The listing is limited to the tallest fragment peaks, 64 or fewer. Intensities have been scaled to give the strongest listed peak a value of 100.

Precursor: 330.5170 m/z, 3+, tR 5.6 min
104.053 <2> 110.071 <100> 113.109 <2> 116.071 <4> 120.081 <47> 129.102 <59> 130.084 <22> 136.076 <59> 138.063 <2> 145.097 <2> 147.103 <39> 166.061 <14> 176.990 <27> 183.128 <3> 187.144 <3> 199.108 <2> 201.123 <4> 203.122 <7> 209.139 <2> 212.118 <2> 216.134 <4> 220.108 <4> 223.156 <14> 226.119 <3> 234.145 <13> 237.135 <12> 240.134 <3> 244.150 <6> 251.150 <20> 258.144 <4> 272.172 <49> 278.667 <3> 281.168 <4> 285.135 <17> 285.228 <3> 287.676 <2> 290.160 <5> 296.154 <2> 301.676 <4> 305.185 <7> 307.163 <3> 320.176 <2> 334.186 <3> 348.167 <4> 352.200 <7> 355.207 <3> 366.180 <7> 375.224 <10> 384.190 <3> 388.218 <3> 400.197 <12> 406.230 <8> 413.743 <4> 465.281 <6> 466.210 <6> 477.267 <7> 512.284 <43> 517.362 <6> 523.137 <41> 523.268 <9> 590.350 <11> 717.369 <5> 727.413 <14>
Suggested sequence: YVHLATASK - 90%
Molecular formula: C45H72N12O13
Precursor error: -5.1 ppm
Matched intensity: 41%
Backbone bonds with an ion: 7 of 8
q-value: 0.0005
Measured neutral mass: 988.529 Da
Peak labels:
110.071 → immonium H
129.102 → y1-H2O
136.076 → immonium Y
130.084 → y1-NH3
727.413 → y7
234.145 → y2
400.197 → b3
590.350 → y6
406.230 → y4
305.185 → y3
477.267 → y5
413.743 → y8(2+)
216.134 → y2-H2O
388.218 → y4-H2O
355.207 → y7-H2O(2+)

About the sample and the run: The digestion used trypsin.